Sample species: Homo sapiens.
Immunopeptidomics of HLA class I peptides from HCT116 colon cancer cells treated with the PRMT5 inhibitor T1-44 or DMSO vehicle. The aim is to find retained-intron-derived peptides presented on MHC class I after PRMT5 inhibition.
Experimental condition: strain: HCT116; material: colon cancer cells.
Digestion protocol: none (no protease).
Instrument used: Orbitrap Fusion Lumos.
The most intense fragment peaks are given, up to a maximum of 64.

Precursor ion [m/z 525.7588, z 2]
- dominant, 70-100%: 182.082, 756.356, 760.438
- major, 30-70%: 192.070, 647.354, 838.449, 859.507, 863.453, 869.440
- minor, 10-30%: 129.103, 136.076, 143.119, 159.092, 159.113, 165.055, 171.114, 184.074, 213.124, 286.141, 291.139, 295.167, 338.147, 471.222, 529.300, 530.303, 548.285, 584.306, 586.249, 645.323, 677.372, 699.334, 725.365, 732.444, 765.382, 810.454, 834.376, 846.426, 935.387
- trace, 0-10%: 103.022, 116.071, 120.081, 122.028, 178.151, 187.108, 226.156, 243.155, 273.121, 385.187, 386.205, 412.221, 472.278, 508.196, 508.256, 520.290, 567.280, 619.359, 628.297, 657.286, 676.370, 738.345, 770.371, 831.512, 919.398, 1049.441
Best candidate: AVDPTSGQLY (confidence 0.99)
Modifications: none; Formula: C46H71N11O17; Mass error: +0.1 ppm; Cleavages seen: 6 of 9; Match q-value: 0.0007; Organism: Homo sapiens; Measured neutral mass: 1049.503 Da; Order taken from the database: A1-V2, P4-T5, S6-G7
Fragment ions:
mz,ion
182.082,y1
756.356,b8
869.440,b9
143.119,a2
136.076,immonium Y
295.167,y2
471.222,internal PTSGQ
765.382,y7
286.141,b3
171.114,b2
584.306,internal PTSGQL
628.297,b7
738.345,b8-H2O
273.121,internal SGQ
386.205,internal SGQL
567.280,y5